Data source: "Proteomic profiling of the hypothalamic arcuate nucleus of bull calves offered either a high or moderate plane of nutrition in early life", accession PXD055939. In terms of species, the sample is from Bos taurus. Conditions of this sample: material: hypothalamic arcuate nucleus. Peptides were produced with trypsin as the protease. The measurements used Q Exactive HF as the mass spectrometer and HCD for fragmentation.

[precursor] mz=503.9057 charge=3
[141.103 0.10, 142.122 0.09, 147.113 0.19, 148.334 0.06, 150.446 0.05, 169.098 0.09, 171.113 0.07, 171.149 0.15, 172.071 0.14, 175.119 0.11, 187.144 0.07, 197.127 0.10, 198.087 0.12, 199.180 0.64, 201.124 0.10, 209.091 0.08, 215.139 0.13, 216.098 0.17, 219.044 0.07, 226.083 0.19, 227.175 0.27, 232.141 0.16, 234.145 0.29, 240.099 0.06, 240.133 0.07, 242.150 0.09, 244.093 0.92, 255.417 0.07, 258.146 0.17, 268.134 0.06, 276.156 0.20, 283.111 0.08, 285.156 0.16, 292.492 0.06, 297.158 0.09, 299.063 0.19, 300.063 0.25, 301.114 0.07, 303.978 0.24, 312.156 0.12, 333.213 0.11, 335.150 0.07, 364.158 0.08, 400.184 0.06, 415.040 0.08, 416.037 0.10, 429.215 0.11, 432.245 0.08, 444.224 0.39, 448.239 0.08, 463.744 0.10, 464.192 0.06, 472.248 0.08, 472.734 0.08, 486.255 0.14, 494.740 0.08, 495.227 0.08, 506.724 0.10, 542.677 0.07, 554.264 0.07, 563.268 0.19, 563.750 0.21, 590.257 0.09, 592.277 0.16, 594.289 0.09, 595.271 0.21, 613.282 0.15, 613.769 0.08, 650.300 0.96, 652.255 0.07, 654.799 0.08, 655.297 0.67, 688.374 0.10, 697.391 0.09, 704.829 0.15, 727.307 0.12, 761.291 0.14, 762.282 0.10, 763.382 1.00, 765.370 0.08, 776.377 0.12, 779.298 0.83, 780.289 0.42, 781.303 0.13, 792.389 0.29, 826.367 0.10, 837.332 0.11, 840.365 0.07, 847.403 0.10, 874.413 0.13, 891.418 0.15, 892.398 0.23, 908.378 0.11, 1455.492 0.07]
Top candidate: NGLVNGEVHNEDGR
Estimated confidence: 90%
Theoretical neutral mass: 1508.6968 Da
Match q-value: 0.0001
From protein: Transmembrane protein 106B (TMEM106B, Q3ZC25)
Species: Bos taurus
Observed mass: 1508.695 Da
Stretches of unproven order: N1-G2, G6-E7, N10-D12
Peak annotations: 172.071 b2; 175.119 y1; 232.141 y2; 268.134 b3-NH3; 285.156 b3; 364.158 y6++; 506.724 y9++; 563.750 y10++; 590.257 y5; 613.282 y11++; 727.307 y6; 826.367 y7
Likely interfering peptide: DQLSDDVSK, 2+, precursor 503.74. Ions: 147.113 y1; 234.145 y2; 244.093 b2; 333.213 y3; 448.239 y4; 563.268 y5; 650.300 y6; 763.382 y7